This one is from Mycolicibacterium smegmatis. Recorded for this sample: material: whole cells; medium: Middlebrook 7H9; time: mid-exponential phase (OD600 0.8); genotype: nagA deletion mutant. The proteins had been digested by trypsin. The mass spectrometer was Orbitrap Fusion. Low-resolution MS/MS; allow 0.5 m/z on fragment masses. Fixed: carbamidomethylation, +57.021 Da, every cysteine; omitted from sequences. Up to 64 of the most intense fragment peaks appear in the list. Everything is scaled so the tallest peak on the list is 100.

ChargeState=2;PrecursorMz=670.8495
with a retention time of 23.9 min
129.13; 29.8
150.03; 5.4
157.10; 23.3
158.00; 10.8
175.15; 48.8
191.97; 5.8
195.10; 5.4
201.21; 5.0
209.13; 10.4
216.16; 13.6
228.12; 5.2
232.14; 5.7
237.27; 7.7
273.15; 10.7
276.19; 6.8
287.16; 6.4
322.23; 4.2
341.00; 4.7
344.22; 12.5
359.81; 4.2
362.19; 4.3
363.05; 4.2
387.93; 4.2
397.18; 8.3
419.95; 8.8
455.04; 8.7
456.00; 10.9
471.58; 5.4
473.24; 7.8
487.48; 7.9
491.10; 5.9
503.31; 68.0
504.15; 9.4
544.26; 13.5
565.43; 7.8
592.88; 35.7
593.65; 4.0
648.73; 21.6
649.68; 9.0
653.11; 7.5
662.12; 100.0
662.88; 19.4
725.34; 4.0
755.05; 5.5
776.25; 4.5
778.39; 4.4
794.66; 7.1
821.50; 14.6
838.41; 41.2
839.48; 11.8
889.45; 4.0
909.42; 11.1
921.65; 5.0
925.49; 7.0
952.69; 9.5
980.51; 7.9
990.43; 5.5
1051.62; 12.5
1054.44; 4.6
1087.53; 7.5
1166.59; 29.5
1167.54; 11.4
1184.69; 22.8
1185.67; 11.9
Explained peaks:
175.15  y1
503.31  y5
776.25  y8
889.45  y9
990.43  y10
1087.53  y11
544.26  y11++
1184.69  y12
592.88  y12++
565.43  b5
838.41  b8
419.95  b8++
909.42  b9
980.51  b10
1051.62  b11
1166.59  b12
157.10  y1-H2O
273.15  y2-NH3
344.22  y3-NH3
237.27  b2-NH3
821.50  b8-NH3
129.13  a1
662.12  precursor-H2O++
504.15  y5 13C
839.48  b8 13C
1167.54  b12 13C
1185.67  y12 13C
Best candidate: RPPTLTGDAAADR
Estimated probability: 0.99
Molecular formula: C55H93N19O20
Theoretical neutral mass: 1339.6844 Da
Precursor error: +0.0 ppm
Intensity explained: 68%
Backbone bonds with an ion: 10 of 12
From protein: NAD-specific glutamate dehydrogenase (gdh, A0R1C2)
Position in protein: 823-835
Species: Mycolicibacterium smegmatis
Residues the ladder does not order: T6-D8